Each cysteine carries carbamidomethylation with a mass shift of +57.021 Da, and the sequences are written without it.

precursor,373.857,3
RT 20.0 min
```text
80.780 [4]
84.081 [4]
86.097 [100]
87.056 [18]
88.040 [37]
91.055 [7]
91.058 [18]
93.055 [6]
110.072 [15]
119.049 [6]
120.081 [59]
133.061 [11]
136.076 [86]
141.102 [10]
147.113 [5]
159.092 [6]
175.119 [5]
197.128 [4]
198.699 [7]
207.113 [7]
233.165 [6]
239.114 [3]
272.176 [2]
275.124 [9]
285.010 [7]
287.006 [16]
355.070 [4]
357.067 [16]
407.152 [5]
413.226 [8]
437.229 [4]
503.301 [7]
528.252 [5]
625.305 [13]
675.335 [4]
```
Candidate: LFAYPDTHR, probability 0.60; else other, probability 0.40
Observed mass: 1118.549 Da
Peaks accounted for:
```text
80.780 [4] = unknown
84.081 [4] = unknown
86.097 [100] = immonium L/I
87.056 [18] = unknown
88.040 [37] = immonium D
91.055 [7] = unknown
91.058 [18] = unknown
93.055 [6] = unknown
110.072 [15] = immonium H
119.049 [6] = unknown
120.081 [59] = immonium F
133.061 [11] = unknown
136.076 [86] = immonium Y
141.102 [10] = unknown
147.113 [5] = unknown
159.092 [6] = unknown
175.119 [5] = y_1+
197.128 [4] = unknown
198.699 [7] = unknown
207.113 [7] = unknown
233.165 [6] = a_2+
239.114 [3] = int. TH
272.176 [2] = unknown
275.124 [9] = unknown
285.010 [7] = unknown
287.006 [16] = unknown
355.070 [4] = unknown
357.067 [16] = unknown
407.152 [5] = unknown
413.226 [8] = y_3+
437.229 [4] = unknown
503.301 [7] = unknown
528.252 [5] = y_4+
625.305 [13] = y_5+
675.335 [4] = unknown
```

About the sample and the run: organism=Homo sapiens. Quantitative label-free proteomics of neutrophil extracellular trap (NET) proteins released by ultra-pure neutrophils stimulated with PMA (NOX2-dependent) or the calcium ionophore A23187 (NOX2-independent) for 4 h. These runs hold NETs from three healthy donors, each stimulated with both agonists; the wider study also compares rheumatoid arthritis and lupus neutrophils. Recorded for this sample: material: neutrophil extracellular trap proteins (nuclease-released); treatment: A23187 (calcium ionophore); dose: 3.8 µM; time: 4 h stimulation; medium: RPMI 1640 with 2% human AB serum. Digested with trypsin. Acquisition was done on Q Exactive.